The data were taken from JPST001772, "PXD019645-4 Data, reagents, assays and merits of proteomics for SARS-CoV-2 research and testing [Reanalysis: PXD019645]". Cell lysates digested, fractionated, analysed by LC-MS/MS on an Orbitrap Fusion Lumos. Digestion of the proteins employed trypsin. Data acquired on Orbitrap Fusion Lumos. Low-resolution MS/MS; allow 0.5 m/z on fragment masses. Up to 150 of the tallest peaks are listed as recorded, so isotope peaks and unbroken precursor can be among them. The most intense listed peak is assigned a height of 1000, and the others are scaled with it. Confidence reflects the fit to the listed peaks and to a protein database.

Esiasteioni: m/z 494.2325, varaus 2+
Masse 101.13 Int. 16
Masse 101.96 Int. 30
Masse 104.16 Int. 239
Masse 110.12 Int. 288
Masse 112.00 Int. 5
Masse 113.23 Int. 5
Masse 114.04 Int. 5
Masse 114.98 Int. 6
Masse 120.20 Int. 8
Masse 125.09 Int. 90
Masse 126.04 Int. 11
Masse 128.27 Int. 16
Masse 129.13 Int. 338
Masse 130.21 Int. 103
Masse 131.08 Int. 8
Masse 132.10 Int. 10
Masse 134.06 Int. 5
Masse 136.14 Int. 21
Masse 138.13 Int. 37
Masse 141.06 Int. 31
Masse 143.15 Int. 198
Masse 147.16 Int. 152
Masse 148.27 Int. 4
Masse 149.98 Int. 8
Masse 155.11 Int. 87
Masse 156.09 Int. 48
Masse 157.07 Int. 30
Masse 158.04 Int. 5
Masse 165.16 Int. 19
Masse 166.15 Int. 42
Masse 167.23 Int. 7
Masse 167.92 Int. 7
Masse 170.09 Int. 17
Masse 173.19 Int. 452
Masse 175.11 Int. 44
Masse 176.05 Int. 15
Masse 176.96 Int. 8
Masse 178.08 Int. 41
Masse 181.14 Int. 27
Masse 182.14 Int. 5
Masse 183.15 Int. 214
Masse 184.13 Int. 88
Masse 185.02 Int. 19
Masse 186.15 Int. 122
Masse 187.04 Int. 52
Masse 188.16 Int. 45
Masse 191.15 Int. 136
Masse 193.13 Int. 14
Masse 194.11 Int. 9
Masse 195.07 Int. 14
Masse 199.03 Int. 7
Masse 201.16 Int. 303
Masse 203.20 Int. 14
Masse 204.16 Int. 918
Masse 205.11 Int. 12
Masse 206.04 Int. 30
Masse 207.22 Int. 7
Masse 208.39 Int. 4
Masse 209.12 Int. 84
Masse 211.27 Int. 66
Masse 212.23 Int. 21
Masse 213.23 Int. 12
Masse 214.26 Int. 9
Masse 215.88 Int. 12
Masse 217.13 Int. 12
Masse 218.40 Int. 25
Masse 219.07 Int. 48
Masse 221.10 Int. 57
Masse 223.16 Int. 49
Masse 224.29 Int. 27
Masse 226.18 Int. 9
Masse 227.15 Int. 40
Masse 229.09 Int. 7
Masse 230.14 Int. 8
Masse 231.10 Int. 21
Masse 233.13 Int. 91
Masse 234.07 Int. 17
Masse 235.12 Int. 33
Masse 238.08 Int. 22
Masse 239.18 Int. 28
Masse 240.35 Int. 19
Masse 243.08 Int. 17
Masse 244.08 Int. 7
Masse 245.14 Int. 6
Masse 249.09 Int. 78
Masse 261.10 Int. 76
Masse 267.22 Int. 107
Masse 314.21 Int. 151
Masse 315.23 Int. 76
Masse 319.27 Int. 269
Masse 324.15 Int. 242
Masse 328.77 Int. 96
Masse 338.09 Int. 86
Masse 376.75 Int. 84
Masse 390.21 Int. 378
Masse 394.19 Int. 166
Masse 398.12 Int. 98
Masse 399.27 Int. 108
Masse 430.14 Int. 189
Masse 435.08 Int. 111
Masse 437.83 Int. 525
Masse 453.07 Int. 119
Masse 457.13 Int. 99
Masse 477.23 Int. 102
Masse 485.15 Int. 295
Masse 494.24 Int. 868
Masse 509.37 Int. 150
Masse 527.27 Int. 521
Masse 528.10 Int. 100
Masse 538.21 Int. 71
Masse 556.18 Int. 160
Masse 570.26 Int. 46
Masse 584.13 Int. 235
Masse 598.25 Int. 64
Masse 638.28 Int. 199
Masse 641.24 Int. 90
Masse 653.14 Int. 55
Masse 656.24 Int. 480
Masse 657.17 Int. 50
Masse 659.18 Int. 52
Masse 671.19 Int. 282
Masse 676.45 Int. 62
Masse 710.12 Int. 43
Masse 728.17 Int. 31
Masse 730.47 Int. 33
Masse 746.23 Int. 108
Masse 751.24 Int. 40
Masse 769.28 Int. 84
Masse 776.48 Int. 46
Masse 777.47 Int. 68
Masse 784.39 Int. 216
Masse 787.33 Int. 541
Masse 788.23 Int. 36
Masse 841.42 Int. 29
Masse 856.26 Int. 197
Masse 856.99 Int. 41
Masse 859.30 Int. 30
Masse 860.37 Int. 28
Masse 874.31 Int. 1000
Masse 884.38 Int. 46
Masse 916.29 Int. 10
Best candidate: LSMEHADGK
Posterior probability: 0.99
PTMs: none
Formula: C40H66N12O15S
Calculated monoisotopic mass: 986.4491 Da
Explained intensity: 55%
Backbone bonds with an ion: 8 of 8
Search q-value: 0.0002
Observed mass: 986.450 Da
Order not shown by the fragments: none
Assigned peaks:
- 147.16: y1 +K
- 204.16: y2 +G
- 319.27: y3 +D
- 390.21: y4 +A
- 527.27: y5 +H
- 656.24: y6 +E
- 328.77: y6^2+
- 787.33: y7 +M
- 394.19: y7^2+
- 874.31: y8 +S
- 437.83: y8^2+
- 201.16: b2 +LS
- 598.25: b5 +MEH
- 784.39: b7 +AD
- 841.42: b8 +G
- 129.13: y1-H2O
- 186.15: y2-H2O
- 638.28: y6-H2O
- 183.15: b2-H2O
- 314.21: b3-H2O
- 173.19: a2
- 570.26: a5
- 485.15: p-H2O^2+
- 104.16: Imm-M
- 110.12: Imm-H
- 528.10: y5 isotope
- 657.17: y6 isotope
- 788.23: y7 isotope